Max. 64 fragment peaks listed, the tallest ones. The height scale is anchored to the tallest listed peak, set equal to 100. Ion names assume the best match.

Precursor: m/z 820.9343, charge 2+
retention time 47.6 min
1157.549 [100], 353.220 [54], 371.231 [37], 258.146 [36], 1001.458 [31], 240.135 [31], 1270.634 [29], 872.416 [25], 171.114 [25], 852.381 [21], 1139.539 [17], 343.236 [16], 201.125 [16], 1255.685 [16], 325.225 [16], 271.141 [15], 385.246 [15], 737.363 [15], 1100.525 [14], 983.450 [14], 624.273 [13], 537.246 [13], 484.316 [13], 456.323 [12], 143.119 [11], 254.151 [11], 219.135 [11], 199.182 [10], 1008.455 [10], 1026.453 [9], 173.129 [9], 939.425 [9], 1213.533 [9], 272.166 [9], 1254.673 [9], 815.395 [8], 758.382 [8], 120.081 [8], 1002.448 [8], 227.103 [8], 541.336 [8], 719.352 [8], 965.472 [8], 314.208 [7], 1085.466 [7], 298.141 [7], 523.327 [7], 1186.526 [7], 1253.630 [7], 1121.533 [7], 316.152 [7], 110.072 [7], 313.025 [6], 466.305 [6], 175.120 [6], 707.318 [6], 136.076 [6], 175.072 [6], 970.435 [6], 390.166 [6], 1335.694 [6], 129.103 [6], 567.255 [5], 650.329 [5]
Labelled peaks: 219.135: y2, 815.395: y8, 872.416: y9, 1001.458: y10, 1100.525: y11, 1157.549: y12, 1270.634: y13, 171.114: b2, 258.146: b3, 371.231: b4, 484.316: b5, 541.336: b6, 1335.694: b14, 201.125: y2-H2O, 983.450: y10-H2O, 1139.539: y12-H2O, 240.135: b3-H2O, 353.220: b4-H2O, 466.305: b5-H2O, 523.327: b6-H2O, 143.119: a2, 343.236: a4, 456.323: a5, 175.072: internal SS, 298.141: internal SID-H2O, 314.208: internal SLI, 316.152: internal SID, 385.246: internal ASLI, 110.072: immonium H
What it could be:
1. VASLIGVEGGHSIDSSL, probability 0.99
Precursor error: +7.5 ppm | Matched intensity: 64% | Cleavages seen: 10 of 16 | Taxon: Homo sapiens | Observed mass: 1639.854 Da | Residues whose order the peaks leave open: V1-A2, G10-D14, S16-L17

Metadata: Sample source (organism): Homo sapiens. These are HCD spectra.